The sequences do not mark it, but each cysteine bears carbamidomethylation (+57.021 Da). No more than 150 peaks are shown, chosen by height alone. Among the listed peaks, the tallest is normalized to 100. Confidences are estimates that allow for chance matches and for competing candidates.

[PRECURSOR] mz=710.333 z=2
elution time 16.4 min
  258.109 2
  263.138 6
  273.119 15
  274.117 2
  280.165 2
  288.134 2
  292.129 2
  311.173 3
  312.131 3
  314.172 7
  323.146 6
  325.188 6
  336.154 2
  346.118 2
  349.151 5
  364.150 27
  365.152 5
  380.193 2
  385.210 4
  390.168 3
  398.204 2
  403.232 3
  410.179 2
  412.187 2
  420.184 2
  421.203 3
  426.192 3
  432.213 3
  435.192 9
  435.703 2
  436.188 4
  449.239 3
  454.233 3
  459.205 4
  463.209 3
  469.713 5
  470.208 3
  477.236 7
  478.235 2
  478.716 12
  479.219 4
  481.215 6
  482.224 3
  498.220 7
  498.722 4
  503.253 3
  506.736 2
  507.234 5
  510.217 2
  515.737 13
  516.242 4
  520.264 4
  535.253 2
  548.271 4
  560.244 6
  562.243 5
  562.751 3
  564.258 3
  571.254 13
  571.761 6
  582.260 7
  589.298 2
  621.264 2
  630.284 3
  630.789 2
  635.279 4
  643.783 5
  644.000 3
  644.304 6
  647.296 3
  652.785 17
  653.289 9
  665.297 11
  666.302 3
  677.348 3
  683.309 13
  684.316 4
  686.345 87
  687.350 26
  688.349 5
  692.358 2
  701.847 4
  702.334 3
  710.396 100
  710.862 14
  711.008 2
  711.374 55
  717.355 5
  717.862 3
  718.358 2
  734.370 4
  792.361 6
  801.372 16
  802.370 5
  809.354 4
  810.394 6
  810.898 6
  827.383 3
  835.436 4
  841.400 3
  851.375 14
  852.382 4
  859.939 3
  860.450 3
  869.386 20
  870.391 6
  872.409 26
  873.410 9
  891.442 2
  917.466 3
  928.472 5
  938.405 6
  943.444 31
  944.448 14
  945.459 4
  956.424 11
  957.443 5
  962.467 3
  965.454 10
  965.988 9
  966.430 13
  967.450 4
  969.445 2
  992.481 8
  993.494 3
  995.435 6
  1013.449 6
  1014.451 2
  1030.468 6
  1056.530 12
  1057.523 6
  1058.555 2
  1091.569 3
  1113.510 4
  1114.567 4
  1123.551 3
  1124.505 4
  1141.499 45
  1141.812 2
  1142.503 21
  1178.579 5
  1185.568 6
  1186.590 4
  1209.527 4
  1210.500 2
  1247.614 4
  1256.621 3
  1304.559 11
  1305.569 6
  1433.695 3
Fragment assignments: 403.232 y3, 589.298 y5, 686.345 y6, 801.372 y7, 872.409 y8, 943.444 y9, 1056.530 y10, 1185.568 y11, 1256.621 y12, 364.150 b3, 477.236 b4, 548.271 b5, 336.154 a3, 449.239 a4, 258.109 int(AAD), 314.172 int(AEL), 385.210 int(AELA), 365.152 b3 13C, 478.235 b4 13C, 687.350 y6 13C, 688.349 y6 13C2, 802.370 y7 13C, 873.410 y8 13C, 944.448 y9 13C, 945.459 y9 13C2
Top hit: YAELAADPGEVER, 0.90
PTMs: none
Formula: C61H94N16O23
Theoretical neutral mass: 1418.6678 Da
Residues the ladder does not order: G9-E10, V11-R13

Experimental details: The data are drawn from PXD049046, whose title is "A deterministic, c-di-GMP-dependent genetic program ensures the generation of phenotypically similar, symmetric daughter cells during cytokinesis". The origin of the sample is Myxococcus xanthus. Experimental condition: material: cells; treatment: biotin 100 µM and cephalexin 35 µg/ml; time: 4 h; medium: 1% CTT liquid medium; extract: streptavidin enrichment of biotinylated proteins, on-bead tryptic digest. Enzyme: trypsin. Acquired on Orbitrap Exploris 480 with HCD.